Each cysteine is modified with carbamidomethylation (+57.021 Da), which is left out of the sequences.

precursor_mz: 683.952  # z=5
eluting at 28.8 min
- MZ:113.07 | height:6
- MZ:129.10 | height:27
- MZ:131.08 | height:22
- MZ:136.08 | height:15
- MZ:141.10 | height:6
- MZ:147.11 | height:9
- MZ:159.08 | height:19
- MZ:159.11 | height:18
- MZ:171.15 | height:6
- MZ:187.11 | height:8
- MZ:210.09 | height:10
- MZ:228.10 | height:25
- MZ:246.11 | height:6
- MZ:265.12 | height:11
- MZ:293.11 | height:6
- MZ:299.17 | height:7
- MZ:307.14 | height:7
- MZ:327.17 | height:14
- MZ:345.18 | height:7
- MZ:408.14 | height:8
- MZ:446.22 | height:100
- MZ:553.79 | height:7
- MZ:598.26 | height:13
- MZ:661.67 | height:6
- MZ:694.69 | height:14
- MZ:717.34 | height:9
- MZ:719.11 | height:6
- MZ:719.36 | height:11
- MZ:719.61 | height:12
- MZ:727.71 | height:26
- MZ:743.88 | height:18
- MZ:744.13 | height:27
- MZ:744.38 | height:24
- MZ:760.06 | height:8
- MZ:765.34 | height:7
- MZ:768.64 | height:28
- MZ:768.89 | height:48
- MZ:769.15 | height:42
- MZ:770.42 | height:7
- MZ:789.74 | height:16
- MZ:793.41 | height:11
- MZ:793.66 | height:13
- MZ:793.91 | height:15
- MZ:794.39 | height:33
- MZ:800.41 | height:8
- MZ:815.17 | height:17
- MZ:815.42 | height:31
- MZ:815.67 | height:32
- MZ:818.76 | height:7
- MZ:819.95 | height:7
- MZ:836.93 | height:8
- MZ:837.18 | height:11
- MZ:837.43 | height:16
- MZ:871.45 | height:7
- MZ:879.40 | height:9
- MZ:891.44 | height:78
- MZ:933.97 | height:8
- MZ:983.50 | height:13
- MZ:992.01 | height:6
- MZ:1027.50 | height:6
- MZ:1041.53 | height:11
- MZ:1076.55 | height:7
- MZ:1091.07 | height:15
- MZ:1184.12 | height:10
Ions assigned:
y1-H2O: 129.10
a2: 131.08
immonium Y: 136.08
y1: 147.11
b2: 159.08
b3-H2O: 228.10
b3: 246.11
y2: 307.14
b4-H2O: 327.17
b4: 345.18
y8 2+: 446.22
y10 2+: 553.79
y5: 598.26
y13 2+: 717.34
y7: 794.39
y8: 891.44
Peptide call: ASSVVVSGTPIRRPMGQMKPDDSKPPVYGACK
Reliability: fairly high, 90%
Runners-up: none close
Modified residues: only the fixed ones
Elemental formula: C146H243N43O45S3
Calculated mass: 3414.7210 Da
Explained intensity: 38%
Bonds covered: 10 of 31
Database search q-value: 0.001
Residues the ladder does not order: A1-S2, V5-K19, P20-D22, S23-K24, P26-V27, Y28-A30

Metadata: This sample is of Homo sapiens origin. Experimental condition: material: right atrium biopsy; clinical group: mitral valve regurgitation; fraction: 5. Digestion protease: trypsin. Run on Q Exactive, fragmented with HCD.